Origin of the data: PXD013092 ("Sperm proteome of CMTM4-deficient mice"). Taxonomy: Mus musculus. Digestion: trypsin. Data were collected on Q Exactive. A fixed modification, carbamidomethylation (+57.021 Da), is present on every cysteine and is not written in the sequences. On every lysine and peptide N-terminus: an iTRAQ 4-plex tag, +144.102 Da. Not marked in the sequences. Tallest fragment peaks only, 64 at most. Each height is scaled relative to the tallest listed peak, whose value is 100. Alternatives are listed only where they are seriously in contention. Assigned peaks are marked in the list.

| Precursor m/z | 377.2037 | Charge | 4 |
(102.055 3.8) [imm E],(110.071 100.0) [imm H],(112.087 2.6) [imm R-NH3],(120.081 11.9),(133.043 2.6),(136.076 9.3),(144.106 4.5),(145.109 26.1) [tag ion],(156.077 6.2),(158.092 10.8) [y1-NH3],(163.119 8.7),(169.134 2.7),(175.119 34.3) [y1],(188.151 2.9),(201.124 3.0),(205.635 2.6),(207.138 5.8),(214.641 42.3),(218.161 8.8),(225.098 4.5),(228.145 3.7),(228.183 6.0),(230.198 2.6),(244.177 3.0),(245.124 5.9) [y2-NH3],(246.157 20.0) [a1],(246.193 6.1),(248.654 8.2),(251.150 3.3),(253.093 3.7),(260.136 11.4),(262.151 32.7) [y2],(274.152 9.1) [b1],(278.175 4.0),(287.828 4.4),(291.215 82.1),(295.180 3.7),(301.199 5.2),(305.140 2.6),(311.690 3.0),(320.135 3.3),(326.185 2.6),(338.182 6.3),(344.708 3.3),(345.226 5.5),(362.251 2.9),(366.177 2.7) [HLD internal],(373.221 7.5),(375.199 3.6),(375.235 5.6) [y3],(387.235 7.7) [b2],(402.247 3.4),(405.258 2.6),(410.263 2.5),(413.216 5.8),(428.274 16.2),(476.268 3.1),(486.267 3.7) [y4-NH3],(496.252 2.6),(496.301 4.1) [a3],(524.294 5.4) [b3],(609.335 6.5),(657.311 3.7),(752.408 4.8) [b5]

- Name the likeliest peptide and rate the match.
  #1 ELHLDHNQISR (high)

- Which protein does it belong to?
  Fibromodulin (Fmod, P50608), residues 180 to 190.

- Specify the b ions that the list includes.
  b1, b2, b3 and b5.

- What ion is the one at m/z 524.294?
  m/z: 524.294 | Ion: b3 | Description: the first 3 residues (ELH), charge 1+

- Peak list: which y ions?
  y1, y2 and y3.